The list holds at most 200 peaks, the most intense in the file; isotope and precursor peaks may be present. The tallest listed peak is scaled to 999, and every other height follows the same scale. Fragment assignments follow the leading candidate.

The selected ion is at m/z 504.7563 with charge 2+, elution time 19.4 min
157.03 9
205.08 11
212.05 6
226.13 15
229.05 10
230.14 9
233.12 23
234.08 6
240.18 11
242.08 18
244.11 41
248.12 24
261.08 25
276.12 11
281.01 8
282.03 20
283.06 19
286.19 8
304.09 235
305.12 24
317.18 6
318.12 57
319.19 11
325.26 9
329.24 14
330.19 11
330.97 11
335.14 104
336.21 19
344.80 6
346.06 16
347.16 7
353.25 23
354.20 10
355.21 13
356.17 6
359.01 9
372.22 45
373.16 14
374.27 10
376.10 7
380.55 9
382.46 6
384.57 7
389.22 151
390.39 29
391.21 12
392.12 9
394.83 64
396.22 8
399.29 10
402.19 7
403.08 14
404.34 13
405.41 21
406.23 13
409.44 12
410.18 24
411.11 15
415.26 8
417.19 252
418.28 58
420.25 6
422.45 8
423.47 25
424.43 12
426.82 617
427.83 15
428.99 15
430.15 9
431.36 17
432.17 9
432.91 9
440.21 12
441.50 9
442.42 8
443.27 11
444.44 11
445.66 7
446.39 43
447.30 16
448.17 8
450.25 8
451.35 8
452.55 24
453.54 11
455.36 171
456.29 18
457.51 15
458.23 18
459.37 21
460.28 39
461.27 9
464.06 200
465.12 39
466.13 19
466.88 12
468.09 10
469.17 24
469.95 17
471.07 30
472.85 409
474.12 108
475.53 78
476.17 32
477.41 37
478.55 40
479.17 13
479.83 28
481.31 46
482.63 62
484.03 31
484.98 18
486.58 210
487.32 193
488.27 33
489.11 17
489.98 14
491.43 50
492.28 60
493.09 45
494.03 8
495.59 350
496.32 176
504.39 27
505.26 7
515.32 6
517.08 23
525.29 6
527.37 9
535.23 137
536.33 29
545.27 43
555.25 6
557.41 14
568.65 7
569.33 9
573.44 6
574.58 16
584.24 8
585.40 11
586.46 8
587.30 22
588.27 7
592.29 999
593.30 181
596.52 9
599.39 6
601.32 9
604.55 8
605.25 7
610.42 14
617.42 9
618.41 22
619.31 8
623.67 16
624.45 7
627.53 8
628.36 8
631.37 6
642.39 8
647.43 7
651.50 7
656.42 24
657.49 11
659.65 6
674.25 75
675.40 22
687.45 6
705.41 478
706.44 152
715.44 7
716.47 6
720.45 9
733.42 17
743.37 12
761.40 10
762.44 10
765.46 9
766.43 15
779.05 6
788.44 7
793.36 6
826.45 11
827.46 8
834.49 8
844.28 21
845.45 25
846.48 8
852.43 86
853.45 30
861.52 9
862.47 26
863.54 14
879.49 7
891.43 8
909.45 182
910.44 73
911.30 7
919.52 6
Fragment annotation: 248.12: y2 | 304.09: b3 | 318.12: y3-17 | 335.14: y3 | 389.22: a4 | 417.19: b4 | 418.28: b4 iso1 | 426.82: y8^2 | 455.36: y9^2 | 464.06: y4 | 465.12: y4 iso1 | 474.12: b5 | 495.59: p-18^2 | 535.23: y5 | 536.33: y5 iso1 | 545.27: b6 | 592.29: y6 | 593.30: y6 iso1 | 674.25: b7 | 675.40: b7 iso1 | 705.41: y7 | 706.44: y7 iso1 | 844.28: b9-18 | 852.43: y8 | 853.45: y8 iso1 | 862.47: b9 | 863.54: b9 iso1 | 909.45: y9 | 910.44: y9 iso1
Potential peptides:
  VGM[Oxidation]LGAESTK (confidence 99%)
Mods: oxidation on M3
Elemental formula: C41H73N11O16S
Calculated monoisotopic mass: 1007.4957 Da
Error: +2.3 ppm
Share of listed intensity explained: 58%
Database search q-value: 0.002
Source protein: DNA topoisomerase 2-beta (TOP2B, Q02880)
Location: 1059-1068
Measured neutral mass: 1007.498 Da
Cleavage: one end was not made by the enzyme
Order not fixed by the main ion series: none

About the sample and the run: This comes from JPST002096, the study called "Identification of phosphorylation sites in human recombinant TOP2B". Species: Homo sapiens. Proteins were digested with trypsin. Fragmentation = CID. Fragment m/z values are accurate only to about 0.5.